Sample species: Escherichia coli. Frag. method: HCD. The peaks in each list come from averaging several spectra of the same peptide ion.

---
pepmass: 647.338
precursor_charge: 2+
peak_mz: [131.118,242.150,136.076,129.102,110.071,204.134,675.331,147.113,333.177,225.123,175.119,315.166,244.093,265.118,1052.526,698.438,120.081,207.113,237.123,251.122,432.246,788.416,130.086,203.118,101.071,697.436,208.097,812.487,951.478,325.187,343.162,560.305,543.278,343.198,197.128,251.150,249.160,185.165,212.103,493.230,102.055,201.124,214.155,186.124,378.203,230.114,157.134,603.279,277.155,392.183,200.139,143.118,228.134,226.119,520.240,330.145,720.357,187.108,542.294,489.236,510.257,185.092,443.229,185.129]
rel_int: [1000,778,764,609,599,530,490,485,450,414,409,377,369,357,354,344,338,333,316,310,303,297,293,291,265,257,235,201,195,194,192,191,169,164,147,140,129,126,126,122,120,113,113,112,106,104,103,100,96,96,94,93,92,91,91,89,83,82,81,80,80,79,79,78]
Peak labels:
y1 +K 147.113
y2 +G 204.134
y3 +E 333.177
y4 +V 432.246
y5 +Q 560.305
y6 +D 675.331
y7 +I 788.416
y8 +Y 951.478
y9 +T 1052.526
b2 +LQ 242.150
b3 +T 343.198
y1-H2O 129.102
y1-NH3 130.086
y2-H2O 186.124
y2-NH3 187.108
y3-H2O 315.166
y5-H2O 542.294
y5-NH3 543.278
b2-NH3 225.123
b3-H2O 325.187
b4-NH3 489.236
a2 214.155
QV-CO internal 200.139
QT-H2O internal 212.103
QV internal 228.134
QT internal 230.114
TY-CO internal 237.123
DQ internal 244.093
YI-CO internal 249.160
TY internal 265.118
YI internal 277.155
DQV internal 343.162
TYI internal 378.203
YID internal 392.183
TYID internal 493.230
YIDQ internal 520.240
imm. Q 101.071
imm. E 102.055
imm. Y 136.076
Leading candidate: LQTYIDQVEGK, 0.99
Modifications: none
Elemental formula: C57H92N14O20
Monoisotopic mass: 1292.6612 Da
Explained intensity: 64%
Species: Escherichia coli
Residues whose order the peaks leave open: L1-Q2